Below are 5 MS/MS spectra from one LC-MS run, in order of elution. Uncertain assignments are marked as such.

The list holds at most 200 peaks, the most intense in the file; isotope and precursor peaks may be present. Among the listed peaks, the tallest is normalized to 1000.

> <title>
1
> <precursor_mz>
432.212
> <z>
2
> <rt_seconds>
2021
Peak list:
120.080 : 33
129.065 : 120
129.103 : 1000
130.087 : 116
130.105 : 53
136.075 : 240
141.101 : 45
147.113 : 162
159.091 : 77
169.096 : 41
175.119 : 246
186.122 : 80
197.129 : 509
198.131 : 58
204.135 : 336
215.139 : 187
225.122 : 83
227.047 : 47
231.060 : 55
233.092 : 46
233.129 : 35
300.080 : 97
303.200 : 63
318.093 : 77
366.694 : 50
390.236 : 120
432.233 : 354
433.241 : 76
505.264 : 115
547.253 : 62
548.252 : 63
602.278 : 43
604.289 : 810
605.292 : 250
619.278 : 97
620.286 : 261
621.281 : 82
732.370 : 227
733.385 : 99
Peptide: EIDDSVGK isolated at M+1
P(correct): 99%
Mods: none | Chemical formula: C35H59N9O16 | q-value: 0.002 | Order not shown by the fragments: E1-I2
Assigned peaks: 129.103 y1-18, 204.135 y2, 620.286 y6, 215.139 a2, 147.113 y1, 390.236 y4, 130.087 y1-17, 505.264 y5, 225.122 b2-18, 186.122 y2-18, 318.093 DDS internal, 303.200 y3, 130.105 y1-18 13C, 602.278 y6-18

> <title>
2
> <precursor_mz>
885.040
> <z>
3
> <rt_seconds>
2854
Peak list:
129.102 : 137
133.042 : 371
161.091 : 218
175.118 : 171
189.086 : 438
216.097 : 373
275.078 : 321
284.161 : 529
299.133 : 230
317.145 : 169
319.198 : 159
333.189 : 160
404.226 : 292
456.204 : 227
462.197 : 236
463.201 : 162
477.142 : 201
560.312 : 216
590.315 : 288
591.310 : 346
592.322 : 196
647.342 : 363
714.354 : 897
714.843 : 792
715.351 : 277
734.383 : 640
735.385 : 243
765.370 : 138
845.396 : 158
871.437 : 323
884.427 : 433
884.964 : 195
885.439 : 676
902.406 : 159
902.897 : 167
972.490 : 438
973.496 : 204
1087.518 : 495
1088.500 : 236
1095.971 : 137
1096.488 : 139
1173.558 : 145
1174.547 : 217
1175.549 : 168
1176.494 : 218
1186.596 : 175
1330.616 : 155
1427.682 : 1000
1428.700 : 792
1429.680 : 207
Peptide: TSIC[Carbamidomethyl]NSDADC[Carbamidomethyl]TPGSVDTHSSGVATGR isolated at M+1
P(correct): 80%
Could also be: TSIC[Carbamidomethyl]N[Deamidated]SDADC[Carbamidomethyl]TPGSVDTHSSGVATGR (20%)
Assigned peaks (first sequence): 1427.682 y15, 714.354 y15^2+, 734.383 y8, 284.161 b3-18, 1087.518 y11, 189.086 b2, 972.490 y10, 133.042 imm C(cam), 647.342 y7, 871.437 y9, 404.226 y4, 735.385 y8 13C, 462.197 b4, 161.091 a2, 560.312 y6, 973.496 y10 13C, 477.142 C[Carbamidomethyl]NSD internal, 1186.596 y12, 175.118 y1, 333.189 y3, 902.406 y18^2+, 1330.616 y14, 1095.971 y22^2+

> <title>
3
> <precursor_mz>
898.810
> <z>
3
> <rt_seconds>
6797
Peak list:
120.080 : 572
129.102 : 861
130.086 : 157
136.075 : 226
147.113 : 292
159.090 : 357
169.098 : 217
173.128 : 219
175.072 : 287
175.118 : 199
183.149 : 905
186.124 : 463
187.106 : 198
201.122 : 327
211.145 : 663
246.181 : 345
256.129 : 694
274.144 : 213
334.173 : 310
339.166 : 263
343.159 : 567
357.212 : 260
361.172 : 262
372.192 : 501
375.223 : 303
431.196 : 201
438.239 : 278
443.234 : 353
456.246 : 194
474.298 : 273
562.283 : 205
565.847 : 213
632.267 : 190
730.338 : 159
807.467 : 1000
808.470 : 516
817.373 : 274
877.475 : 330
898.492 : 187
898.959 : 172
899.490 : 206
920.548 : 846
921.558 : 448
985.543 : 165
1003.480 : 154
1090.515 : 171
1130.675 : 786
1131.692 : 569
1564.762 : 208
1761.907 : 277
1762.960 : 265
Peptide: SSVSLSWGKPAFDGGSPIIGYLVEVK isolated at M+1
P(correct): 90%
Mods: none | Chemical formula: C125H193N29O37 | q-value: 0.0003 | Order not shown by the fragments: L5-S16, P17-I18, G20-L22
Assigned peaks: 807.467 y7, 183.149 PI-28 internal, 129.102 y1-18, 920.548 y8, 1130.675 y10, 256.129 b3-18, 211.145 PI internal, 120.080 imm F, 343.159 b4-18, 808.470 y7 13C, 186.124 GK internal, 921.558 y8 13C, 159.090 imm W, 246.181 y2, 201.122 SL internal, 375.223 y3, 147.113 y1, 175.072 b2, 474.298 y4, 361.172 b4, 357.212 y3-18, 136.075 imm Y, 173.128 SL-28 internal, 169.098 PA internal, 565.847 y10^2+, 274.144 b3, 431.196 PAFD internal, 187.106 SV internal, 456.246 b5-18, 730.338 b15-17^2+, 130.086 y1-17

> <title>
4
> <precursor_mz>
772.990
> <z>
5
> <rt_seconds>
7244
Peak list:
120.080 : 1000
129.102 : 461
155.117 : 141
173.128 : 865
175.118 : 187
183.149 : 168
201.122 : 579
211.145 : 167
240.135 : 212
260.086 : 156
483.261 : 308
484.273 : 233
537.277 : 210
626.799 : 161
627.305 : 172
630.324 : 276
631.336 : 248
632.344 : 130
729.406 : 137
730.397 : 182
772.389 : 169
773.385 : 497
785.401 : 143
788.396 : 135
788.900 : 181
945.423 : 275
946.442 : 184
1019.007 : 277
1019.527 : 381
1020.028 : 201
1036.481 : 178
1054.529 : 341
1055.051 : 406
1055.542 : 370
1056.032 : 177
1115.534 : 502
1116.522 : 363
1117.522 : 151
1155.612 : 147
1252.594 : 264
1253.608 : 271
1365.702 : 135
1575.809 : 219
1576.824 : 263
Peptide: LSGDSNPLHIDPSFASIAGFEKPILHGLC[Carbamidomethyl]TFGFSAR isolated at M+2
P(correct): 80%
Could also be: LSGDSN[Deamidated]PLHIDPSFASIAGFEKPILHGLC[Carbamidomethyl]TFGFSAR isolated at M+1 (10%)
Assigned peaks (first sequence): 120.080 imm F, 173.128 a2, 201.122 b2, 1115.534 y10, 1054.529 y19^2+, 1019.007 y18^2+, 945.423 y8, 1253.608 y11 13C, 1252.594 y11, 1576.824 y14 13C, 1575.809 y14, 240.135 b3-18, 537.277 y5, 175.118 y1, 788.900 y14^2+ 13C, 627.305 y11^2+ 13C, 183.149 PL-28 internal, 211.145 PL internal, 626.799 y11^2+, 260.086 SGD internal, 785.401 y7, 788.396 y14^2+

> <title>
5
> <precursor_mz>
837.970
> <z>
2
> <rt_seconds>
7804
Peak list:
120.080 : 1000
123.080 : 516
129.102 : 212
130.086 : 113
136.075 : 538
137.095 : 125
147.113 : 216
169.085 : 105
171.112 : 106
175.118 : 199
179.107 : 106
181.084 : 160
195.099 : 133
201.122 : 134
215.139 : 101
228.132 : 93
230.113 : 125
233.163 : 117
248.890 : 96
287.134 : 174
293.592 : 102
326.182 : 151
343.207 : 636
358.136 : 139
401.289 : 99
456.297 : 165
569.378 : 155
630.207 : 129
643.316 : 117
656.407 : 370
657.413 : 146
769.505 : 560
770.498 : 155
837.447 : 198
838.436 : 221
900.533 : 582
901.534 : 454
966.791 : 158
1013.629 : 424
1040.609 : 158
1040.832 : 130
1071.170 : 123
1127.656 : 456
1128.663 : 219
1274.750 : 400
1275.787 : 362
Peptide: LGTGAFNLMLSLLPAR isolated at M+1
P(correct): 99%
Mods: none | Chemical formula: C76H128N20O20S | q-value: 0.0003 | Order not shown by the fragments: L1-G2, T3-A5, P14-A15
Assigned peaks: 120.080 imm F, 343.207 y3, 900.533 y8, 769.505 y7, 1127.656 y10, 901.534 y8 13C, 1013.629 y9, 1274.750 y11, 656.407 y6, 1128.663 y10 13C, 175.118 y1, 287.134 GTGA internal, 456.297 y4, 569.378 y5, 326.182 y3-17, 657.413 y6 13C, 201.122 LS internal, 230.113 TGA internal, 643.316 b7-18, 171.112 b2, 228.132 NL internal

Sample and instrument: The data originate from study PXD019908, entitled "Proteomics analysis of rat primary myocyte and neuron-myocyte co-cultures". The sample was obtained from Rattus norvegicus. The peptides come from proteins digested with trypsin. Run on Q Exactive.